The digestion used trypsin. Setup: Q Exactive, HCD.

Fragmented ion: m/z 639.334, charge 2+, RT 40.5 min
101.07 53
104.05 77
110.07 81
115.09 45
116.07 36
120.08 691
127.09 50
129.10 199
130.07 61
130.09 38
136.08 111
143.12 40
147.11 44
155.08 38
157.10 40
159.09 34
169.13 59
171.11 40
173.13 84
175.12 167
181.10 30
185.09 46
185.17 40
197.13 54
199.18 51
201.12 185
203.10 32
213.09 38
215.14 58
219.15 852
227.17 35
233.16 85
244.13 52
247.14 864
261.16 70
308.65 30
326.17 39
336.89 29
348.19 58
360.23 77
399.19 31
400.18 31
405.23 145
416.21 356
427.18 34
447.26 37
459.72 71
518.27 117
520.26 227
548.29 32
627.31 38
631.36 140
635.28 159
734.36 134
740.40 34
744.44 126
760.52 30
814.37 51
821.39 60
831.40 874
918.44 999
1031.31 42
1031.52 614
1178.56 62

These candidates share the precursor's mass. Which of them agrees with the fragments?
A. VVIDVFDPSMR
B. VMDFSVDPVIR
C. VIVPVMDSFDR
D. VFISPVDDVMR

D = VFISPVDDVMR. Matched fragment ions of the b and y series: 1 for A, 1 for B, 1 for C and 13 for D.

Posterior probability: 99%
Peak identities: 104.05 imm(M) | 120.08 imm(F) | 157.10 internal SP-28 | 169.13 internal PV-28 | 173.13 internal IS-28 | 175.12 y1 | 185.09 internal SP | 197.13 internal PV | 201.12 internal IS | 219.15 a2 | 233.16 internal FI-28 | 247.14 b2 | 261.16 internal FI | 348.19 internal FIS | 360.23 b3 | 399.19 internal SPVD | 405.23 y3 | 416.21 y7^2+ | 427.18 internal PVDD | 447.26 b4 | 459.72 y8^2+ | 520.26 y4 | 635.28 y5 | 734.36 y6 | 740.40 b7-18 | 814.37 y7-17 | 831.40 y7 | 918.44 y8 | 1031.52 y9
Probable co-eluting peptide: AAADAM[Oxidation]QDGDVILLQNTR, charge 3, m/z 639.98; its peaks: 400.18 b5 | 518.27 y4 | 631.36 y5 | 744.44 y6